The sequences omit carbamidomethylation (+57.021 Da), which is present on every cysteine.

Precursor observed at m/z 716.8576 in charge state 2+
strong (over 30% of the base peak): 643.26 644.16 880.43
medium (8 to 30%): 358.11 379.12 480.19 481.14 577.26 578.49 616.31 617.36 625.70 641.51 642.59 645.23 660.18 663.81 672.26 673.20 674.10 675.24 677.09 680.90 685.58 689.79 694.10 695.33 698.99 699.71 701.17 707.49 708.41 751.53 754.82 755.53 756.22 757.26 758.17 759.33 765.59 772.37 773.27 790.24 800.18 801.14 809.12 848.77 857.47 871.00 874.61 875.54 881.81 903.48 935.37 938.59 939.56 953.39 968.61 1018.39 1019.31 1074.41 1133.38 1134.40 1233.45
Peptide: VTVDDFIYTGFR
Estimated probability: 0.99
Modified residues: none; Error: -1.9 ppm; Intensity explained: 30%; Backbone bonds with an ion: 7 of 11; Residues whose order the peaks leave open: V1-V3, G10-R12
Peak identities: 379.12 y3, 480.19 y4, 643.26 y5, 644.16 y5 iso1, 756.22 y6, 772.37 b7-H2O, 773.27 b7-H2O iso1, 790.24 b7, 903.48 y7, 935.37 b8-H2O, 953.39 b8, 1018.39 y8, 1019.31 y8 iso1, 1133.38 y9

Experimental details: The protease here was trypsin. MS2 fragmentation method: CID. Fragment tolerance: 0.5 m/z.